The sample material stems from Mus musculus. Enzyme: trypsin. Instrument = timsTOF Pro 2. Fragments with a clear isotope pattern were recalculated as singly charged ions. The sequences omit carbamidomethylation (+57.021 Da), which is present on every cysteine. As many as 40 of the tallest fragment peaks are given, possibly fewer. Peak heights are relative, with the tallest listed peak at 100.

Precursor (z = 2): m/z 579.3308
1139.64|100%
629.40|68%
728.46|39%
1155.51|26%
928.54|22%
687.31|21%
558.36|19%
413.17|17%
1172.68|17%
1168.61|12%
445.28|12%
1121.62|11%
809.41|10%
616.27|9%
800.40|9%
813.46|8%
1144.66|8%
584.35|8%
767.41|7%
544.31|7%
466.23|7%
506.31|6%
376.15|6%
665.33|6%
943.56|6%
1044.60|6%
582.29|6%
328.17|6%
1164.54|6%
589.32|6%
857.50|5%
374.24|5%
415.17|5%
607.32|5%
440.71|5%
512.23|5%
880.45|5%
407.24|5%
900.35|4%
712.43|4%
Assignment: QTAEVALANLK - 99%
Theoretical neutral mass: 1156.6452 Da
Bond coverage: 7 of 10
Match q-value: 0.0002
Neutral mass: 1156.647 Da
Labelled peaks: 374.24 is y3, 413.17 is b4-NH3, 445.28 is y4, 512.23 is b5-NH3, 558.36 is y5, 582.29 is b6-H2O, 629.40 is y6, 728.46 is y7, 857.50 is y8, 880.45 is b9-H2O, 928.54 is y9